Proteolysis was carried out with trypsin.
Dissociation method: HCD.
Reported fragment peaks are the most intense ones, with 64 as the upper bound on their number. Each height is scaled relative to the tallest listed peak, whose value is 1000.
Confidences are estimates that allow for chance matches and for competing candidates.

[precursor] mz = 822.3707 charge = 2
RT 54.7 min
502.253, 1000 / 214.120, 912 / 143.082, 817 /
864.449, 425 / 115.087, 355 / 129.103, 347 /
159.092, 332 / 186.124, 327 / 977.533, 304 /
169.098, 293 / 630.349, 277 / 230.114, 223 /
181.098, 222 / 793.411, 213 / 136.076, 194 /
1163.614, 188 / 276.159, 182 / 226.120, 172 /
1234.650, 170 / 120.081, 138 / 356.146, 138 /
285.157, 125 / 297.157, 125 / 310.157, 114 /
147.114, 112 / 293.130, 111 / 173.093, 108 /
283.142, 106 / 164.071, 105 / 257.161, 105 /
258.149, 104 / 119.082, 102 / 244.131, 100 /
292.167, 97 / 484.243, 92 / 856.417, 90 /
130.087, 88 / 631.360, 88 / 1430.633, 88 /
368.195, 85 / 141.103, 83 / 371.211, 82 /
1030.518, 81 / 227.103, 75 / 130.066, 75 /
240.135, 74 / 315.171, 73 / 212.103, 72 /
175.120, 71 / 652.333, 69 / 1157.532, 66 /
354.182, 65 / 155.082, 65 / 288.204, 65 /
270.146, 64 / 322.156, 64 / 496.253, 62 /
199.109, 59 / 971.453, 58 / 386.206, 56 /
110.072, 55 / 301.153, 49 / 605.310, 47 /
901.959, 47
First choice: NVSGEWDGFGAEFTK
P(correct): 0.99
Modifications: none; Error: +0.3 ppm; Intensity explained: 28%; Cleavages seen: 7 of 14; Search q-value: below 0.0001; Order not shown by the fragments: N1-V2, G4-E5, G8-F9, G10-T14
Annotation:
502.253, 1000 [none] / 214.120, 912 [b2] / 143.082, 817 [none] /
864.449, 425 [none] / 115.087, 355 [none] / 129.103, 347 [y1-H2O] /
159.092, 332 [immonium W] / 186.124, 327 [a2] / 977.533, 304 [none] /
169.098, 293 [none] / 630.349, 277 [none] / 230.114, 223 [none] /
181.098, 222 [none] / 793.411, 213 [none] / 136.076, 194 [none] /
1163.614, 188 [none] / 276.159, 182 [none] / 226.120, 172 [int VSG-H2O] /
1234.650, 170 [none] / 120.081, 138 [immonium F] / 356.146, 138 [none] /
285.157, 125 [none] / 297.157, 125 [none] / 310.157, 114 [none] /
147.114, 112 [y1] / 293.130, 111 [none] / 173.093, 108 [none] /
283.142, 106 [b3-H2O] / 164.071, 105 [none] / 257.161, 105 [none] /
258.149, 104 [none] / 119.082, 102 [none] / 244.131, 100 [int VSG] /
292.167, 97 [none] / 484.243, 92 [none] / 856.417, 90 [y8] /
130.087, 88 [y1-NH3] / 631.360, 88 [none] / 1430.633, 88 [y13] /
368.195, 85 [none] / 141.103, 83 [none] / 371.211, 82 [none] /
1030.518, 81 [none] / 227.103, 75 [none] / 130.066, 75 [none] /
240.135, 74 [none] / 315.171, 73 [none] / 212.103, 72 [none] /
175.120, 71 [none] / 652.333, 69 [y6] / 1157.532, 66 [y10] /
354.182, 65 [none] / 155.082, 65 [none] / 288.204, 65 [none] /
270.146, 64 [none] / 322.156, 64 [none] / 496.253, 62 [none] /
199.109, 59 [none] / 971.453, 58 [y9] / 386.206, 56 [none] /
110.072, 55 [none] / 301.153, 49 [b3] / 605.310, 47 [none] /
901.959, 47 [none]